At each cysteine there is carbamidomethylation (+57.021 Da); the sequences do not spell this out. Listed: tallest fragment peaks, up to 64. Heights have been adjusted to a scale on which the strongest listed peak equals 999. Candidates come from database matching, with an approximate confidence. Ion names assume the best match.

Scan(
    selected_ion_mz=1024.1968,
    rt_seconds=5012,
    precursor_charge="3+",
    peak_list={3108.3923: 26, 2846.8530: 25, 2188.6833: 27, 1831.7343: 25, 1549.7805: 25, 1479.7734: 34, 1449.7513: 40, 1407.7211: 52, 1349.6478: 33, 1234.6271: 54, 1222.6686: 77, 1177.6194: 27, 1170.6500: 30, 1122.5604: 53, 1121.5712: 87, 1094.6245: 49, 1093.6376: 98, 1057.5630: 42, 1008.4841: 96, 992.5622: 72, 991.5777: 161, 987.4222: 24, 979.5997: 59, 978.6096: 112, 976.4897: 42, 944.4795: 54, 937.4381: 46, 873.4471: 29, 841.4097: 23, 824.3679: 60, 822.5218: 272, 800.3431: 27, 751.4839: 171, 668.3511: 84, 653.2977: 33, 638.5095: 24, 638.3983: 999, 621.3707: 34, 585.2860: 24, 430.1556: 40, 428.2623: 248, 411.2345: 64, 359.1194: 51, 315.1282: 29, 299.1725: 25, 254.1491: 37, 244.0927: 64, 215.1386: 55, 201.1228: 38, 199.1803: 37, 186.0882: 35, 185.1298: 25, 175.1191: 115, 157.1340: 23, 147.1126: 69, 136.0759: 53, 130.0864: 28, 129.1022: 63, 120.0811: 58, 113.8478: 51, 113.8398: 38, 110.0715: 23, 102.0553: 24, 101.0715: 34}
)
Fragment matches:
| m/z | ion |
|---|---|
| 175.1191 | y1 |
| 428.2623 | y4 |
| 638.3983 | y6 |
| 751.4839 | y7 |
| 822.5218 | y8 |
| 978.6096 | y10 |
| 1093.6376 | y11 |
| 653.2977 | b5 |
| 824.3679 | b7 |
| 937.4381 | b8 |
| 1008.4841 | b9 |
| 1121.5712 | b10 |
| 411.2345 | y4-NH3 |
| 621.3707 | y6-NH3 |
| 873.4471 | b8-CH4SO |
| 944.4795 | b9-CH4SO |
| 1057.5630 | b10-CH4SO |
| 1170.6500 | b11-CH4SO |
| 157.1340 | internal LA-CO |
| 185.1298 | internal LA |
| 186.0882 | internal GQ |
| 244.0927 | internal DQ |
| 254.1491 | internal PGV |
| 299.1725 | internal NLA |
| 315.1282 | internal QDA |
| 359.1194 | internal DQD |
| 430.1556 | internal DQDA |
| 101.0715 | imm(Q) |
| 102.0553 | imm(E) |
| 120.0811 | imm(F) |
Likeliest peptide: KM(ox)TEFGNLALIDQDAGQEDGVAIPLPGVR
Match probability: 90%
PTMs: oxidation on M2; Chemical formula: C133H216N36O45S; Theoretical neutral mass: 3069.5441 Da; Mass error: +8.0 ppm; Share of listed intensity explained: 66%; Cleavages seen: 12 of 28; From protein: Periodic tryptophan protein 2 homolog (PWP2, Q15269); Protein positions: 662-690; Organism: Homo sapiens; Measured neutral mass: 3069.569 Da; Stretches of unproven order: K1-F5, G6-N7, I11-E18, G20-V21, P24-L25, P26-V28

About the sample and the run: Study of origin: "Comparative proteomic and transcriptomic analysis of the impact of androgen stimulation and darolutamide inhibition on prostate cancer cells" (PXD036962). The biological material was derived from Homo sapiens. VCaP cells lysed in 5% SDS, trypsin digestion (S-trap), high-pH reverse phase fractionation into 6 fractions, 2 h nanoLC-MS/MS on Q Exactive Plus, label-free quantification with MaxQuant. Sample conditions: strain: VCaP; material: prostate cancer cell line. The digestion used trypsin. Tandem mass spectra were obtained on Q Exactive Plus by means of HCD fragmentation.